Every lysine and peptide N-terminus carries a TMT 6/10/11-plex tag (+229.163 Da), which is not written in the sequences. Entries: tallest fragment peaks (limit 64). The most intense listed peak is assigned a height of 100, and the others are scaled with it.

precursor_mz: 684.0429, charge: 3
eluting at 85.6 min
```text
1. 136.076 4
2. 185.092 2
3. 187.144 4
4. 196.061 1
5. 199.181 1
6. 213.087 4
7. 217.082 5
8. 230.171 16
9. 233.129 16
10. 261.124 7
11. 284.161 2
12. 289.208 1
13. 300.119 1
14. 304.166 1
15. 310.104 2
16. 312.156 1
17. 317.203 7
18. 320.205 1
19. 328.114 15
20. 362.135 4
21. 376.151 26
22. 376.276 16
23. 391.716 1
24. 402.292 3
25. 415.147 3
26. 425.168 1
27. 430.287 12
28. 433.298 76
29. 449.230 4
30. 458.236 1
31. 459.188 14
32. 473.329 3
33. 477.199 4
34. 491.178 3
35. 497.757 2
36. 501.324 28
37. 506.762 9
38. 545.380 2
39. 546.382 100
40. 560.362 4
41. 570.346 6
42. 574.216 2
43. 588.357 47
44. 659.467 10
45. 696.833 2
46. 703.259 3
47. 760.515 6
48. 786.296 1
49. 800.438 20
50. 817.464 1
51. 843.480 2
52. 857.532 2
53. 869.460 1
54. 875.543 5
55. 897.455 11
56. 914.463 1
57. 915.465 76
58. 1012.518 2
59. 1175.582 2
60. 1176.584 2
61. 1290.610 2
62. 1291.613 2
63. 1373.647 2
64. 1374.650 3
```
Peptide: SLASPDDPYDTIIGK - near certain, 99%
Chemical formula: C86[13C]8H150N18[15N]2O30
Calculated monoisotopic mass: 2049.1036 Da
Intensity explained: 90%
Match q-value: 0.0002
Stretches of unproven order: P5-D6
Fragment annotation: 376.276 -> y1, 433.298 -> y2, 546.382 -> y3, 659.467 -> y4, 760.515 -> y5, 875.543 -> y6, 317.203 -> b1, 430.287 -> b2, 501.324 -> b3, 588.357 -> b4, 800.438 -> b6, 915.465 -> b7, 1012.518 -> b8, 1175.582 -> b9, 1290.610 -> b10, 857.532 -> y6-H2O, 570.346 -> b4-H2O, 897.455 -> b7-H2O, 1373.647 -> b11-H2O, 289.208 -> a1, 402.292 -> a2, 473.329 -> a3, 560.362 -> a4, 185.092 -> int SP, 213.087 -> int PD, 217.082 -> int DT, 233.129 -> int PY-CO, 261.124 -> int PY, 300.119 -> int SPD, 328.114 -> int PDD, 376.151 -> int DPY, 415.147 -> int SPDD, 425.168 -> int PDDP, 477.199 -> int PYDT, 491.178 -> int DDPY, 703.259 -> int PDDPYD, 136.076 -> imm Y, 230.171 -> cleaved tag, 1176.584 -> b9 iso1, 1291.613 -> b10 iso1, 1374.650 -> b11-H2O iso1

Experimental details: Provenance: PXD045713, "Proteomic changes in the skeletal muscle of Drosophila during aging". The sample derives from Drosophila melanogaster. The digest was prepared with trypsin. Instrument and fragmentation method: Orbitrap Fusion, HCD.